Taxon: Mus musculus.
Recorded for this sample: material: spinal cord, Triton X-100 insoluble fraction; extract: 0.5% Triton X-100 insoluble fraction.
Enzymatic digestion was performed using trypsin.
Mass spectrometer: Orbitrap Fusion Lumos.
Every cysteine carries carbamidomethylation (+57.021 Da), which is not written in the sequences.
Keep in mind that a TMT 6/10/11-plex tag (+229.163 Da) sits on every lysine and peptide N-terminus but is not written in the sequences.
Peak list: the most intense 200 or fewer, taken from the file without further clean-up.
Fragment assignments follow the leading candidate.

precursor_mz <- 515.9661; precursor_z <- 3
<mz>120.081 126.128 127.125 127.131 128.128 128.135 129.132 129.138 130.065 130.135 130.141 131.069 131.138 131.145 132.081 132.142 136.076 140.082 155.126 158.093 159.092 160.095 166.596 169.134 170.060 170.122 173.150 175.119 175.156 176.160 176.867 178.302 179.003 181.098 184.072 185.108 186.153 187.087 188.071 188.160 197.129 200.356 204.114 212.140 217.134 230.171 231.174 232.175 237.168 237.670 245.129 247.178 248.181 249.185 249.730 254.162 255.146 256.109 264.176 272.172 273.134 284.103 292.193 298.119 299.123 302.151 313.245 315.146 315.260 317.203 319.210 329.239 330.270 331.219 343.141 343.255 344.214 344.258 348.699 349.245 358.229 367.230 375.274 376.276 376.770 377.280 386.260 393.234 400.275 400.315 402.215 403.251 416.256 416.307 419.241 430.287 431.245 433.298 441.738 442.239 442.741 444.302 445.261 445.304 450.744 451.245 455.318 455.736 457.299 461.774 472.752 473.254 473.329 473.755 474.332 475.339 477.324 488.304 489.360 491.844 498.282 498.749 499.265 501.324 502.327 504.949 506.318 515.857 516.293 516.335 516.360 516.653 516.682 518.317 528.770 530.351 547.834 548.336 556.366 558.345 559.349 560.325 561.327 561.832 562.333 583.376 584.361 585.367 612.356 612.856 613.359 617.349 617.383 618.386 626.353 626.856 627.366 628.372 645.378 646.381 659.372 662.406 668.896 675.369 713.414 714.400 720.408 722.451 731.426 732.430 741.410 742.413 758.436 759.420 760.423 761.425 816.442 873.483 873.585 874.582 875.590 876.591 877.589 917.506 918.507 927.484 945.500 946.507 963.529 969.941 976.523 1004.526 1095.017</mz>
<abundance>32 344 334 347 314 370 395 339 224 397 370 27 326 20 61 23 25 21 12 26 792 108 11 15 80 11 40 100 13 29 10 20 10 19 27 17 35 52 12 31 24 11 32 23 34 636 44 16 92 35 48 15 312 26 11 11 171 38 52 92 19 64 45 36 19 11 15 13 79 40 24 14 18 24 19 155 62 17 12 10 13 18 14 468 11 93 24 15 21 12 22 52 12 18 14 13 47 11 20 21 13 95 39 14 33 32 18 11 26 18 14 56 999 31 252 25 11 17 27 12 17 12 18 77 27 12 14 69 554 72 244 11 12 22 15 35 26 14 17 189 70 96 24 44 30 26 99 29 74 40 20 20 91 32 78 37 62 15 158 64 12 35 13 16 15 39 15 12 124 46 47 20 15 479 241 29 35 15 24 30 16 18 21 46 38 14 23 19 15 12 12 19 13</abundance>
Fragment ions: reporter 126.128; reporter 127.125; reporter 127.131; reporter 128.128; reporter 128.135; reporter 129.132; reporter 129.138; reporter 130.135; reporter 130.141; reporter 131.138; reporter 131.145; reporter M+1 132.142; imm. W 159.092; imm. W M+1 160.095; whole tag 230.171; whole tag M+1 231.174; whole tag M+2 232.175; y_2²⁺ 237.168; y_2²⁺ M+1 237.670; WQ internal 315.146; a_1 315.260; b_1 343.255; b_1 M+1 344.258; y_1 376.276; y_1 M+1 377.280; a_2 416.307; b_2 444.302; b_2 M+1 445.304; y_2-H2O 455.318; y_2 473.329; y_2 M+1 474.332; y_2 M+2 475.339; b_3 501.324; b_3 M+1 502.327; a_4 530.351; b_4 558.345; b_4 M+1 559.349; y_3-H2O 583.376; y_3-NH3 584.361; y_3-NH3 M+1 585.367; a_5 617.383; a_5 M+1 618.386; b_5-H2O 627.366; b_5-H2O M+1 628.372; b_5 645.378; b_5 M+1 646.381; a_6 731.426; a_6 M+1 732.430; b_6-H2O 741.410; b_6-H2O M+1 742.413; b_6 759.420; b_6 M+1 760.423; b_6 M+2 761.425; a_7 917.506; a_7 M+1 918.507; b_7-H2O 927.484; b_7 945.500; b_7 M+1 946.507
Peptide: LTGGSNWQPK 0.99
Formula: C64[13C]8H114N16[15N]2O19
Calculated mass: 1544.8717 Da
Precursor mass error: +3.1 ppm
Explained intensity: 66%
From protein: Phosphatidylinositol-binding clathrin assembly protein (Picalm, Q7M6Y3)
Residues: 572-581
Organism: Mus musculus
Neutral mass: 1544.876 Da